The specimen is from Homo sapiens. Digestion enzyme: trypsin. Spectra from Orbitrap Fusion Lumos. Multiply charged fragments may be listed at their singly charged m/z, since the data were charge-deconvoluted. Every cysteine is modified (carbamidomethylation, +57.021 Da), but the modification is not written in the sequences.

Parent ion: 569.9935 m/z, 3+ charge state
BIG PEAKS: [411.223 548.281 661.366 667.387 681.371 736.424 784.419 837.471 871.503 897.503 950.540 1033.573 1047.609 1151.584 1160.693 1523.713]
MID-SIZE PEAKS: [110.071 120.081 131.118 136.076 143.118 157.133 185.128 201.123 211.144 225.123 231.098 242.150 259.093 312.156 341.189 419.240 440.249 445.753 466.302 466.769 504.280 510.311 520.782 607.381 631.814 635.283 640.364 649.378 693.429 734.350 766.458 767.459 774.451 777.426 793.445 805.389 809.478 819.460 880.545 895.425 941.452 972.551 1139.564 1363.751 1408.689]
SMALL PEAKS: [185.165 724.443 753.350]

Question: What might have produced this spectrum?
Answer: LR[+10.0083]EVVETPLLHPER[+10.0083]
Match confidence: secure, 99%

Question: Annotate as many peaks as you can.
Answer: 110.071 immonium H; 185.128 y1; 211.144 PL internal; 231.098 ET internal; 411.223 y3; 419.240 b7²⁺; 548.281 y4; 607.381 b5; 649.378 b11²⁺; 661.366 y5; 736.424 b6; 774.451 y6; 809.478 a7; 819.460 b7-H2O; 837.471 b7; 871.503 y7; 972.551 y8; 1047.609 b9; 1160.693 b10

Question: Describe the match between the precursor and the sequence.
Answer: The expected m/z is 569.9934, making the error +0.3 ppm.

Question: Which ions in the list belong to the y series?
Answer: y1, y3, y4, y5, y6, y7 and y8.

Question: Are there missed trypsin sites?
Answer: None.

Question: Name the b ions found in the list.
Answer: b5, b6, b7, b9, b10 and b11.